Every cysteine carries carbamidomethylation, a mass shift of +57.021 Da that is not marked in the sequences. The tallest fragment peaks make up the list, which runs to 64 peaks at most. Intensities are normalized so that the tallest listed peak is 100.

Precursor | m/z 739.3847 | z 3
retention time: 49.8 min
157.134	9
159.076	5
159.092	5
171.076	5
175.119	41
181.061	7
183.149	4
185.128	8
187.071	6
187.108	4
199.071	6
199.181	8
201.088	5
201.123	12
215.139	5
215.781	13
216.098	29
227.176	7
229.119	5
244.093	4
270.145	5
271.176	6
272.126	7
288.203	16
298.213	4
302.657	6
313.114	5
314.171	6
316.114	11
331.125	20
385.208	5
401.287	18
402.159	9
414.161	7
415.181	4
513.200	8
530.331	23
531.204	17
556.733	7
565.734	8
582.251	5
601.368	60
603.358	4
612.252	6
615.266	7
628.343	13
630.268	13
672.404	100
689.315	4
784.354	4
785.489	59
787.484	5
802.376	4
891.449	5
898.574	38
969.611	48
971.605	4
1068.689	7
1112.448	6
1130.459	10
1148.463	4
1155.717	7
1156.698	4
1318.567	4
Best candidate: SQDAEVGDGTTSVALLAAELLR
Estimated probability: 99%
Intensity explained: 81%
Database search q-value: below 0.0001
From protein: T-complex protein 1 subunit eta (EmuJ_000576700, A0A068Y841)
Taxon: Echinococcus multilocularis
Neutral mass: 2215.132 Da
Ion assignments: y1+ = 175.119 | y2+ = 288.203 | y3+ = 401.287 | y4+ = 530.331 | y5+ = 601.368 | y6+ = 672.404 | y7+ = 785.489 | y8+ = 898.574 | y9+ = 969.611 | y11+ = 1155.717 | b2+ = 216.098 | b3+ = 331.125 | b4+ = 402.159 | b5+ = 531.204 | b6+ = 630.268 | b12+ = 1148.463 | b14+ = 1318.567 | y2-NH3+ = 271.176 | b2-NH3+ = 199.071 | b3-H2O+ = 313.114 | b5-H2O+ = 513.200 | b12-H2O+ = 1130.459 | internal AL-CO = 157.134 | internal GT = 159.076 | internal AL = 185.128 | internal DA = 187.071 | internal SV = 187.108 | internal LL-CO = 199.181 | internal AE = 201.088 | internal EV-CO = 201.123 | internal LL = 227.176 | internal EV = 229.119 | internal QD = 244.093 | internal VGD = 272.126 | internal ALL = 298.213 | internal AEL = 314.171 | internal DAE = 316.114 | internal LAAE = 385.208 | internal DAEV = 415.181

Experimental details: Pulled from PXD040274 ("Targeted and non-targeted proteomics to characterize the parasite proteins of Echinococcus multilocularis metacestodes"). Material from Echinococcus multilocularis was analysed. Recorded for this sample: material: metacestode vesicle tissue; method: nanoLC C18, Q Exactive, data-dependent label-free. Peptides were generated by digestion with trypsin. The technique used to fragment the peptides was HCD.